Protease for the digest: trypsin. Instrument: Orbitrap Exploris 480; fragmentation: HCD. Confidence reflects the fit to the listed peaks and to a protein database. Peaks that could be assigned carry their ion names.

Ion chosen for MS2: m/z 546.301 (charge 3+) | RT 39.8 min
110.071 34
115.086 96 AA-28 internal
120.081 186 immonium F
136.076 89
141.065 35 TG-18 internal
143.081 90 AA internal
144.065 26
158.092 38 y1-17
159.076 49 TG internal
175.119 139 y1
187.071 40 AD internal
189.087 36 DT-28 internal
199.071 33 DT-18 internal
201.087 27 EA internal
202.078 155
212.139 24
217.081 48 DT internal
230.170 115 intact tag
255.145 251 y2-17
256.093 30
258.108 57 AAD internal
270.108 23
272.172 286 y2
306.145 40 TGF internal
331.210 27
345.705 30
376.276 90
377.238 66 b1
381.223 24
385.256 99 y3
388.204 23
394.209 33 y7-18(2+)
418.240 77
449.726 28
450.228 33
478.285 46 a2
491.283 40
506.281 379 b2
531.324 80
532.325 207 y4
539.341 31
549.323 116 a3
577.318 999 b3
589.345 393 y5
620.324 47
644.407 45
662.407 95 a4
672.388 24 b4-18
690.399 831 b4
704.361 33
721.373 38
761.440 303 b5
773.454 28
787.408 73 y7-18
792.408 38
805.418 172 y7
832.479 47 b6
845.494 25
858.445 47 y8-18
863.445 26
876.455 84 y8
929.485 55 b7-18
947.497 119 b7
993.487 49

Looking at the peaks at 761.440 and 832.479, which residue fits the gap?
Observed difference: 71.039. Matching residue: alanine (A). Residue mass: 71.037.

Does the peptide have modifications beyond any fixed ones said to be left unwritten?
Yes, the peptide carries a TMT 6/10/11-plex tag on the N-terminus.

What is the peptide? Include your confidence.
(tmt)-FEAIAADTGFIPR - 0.99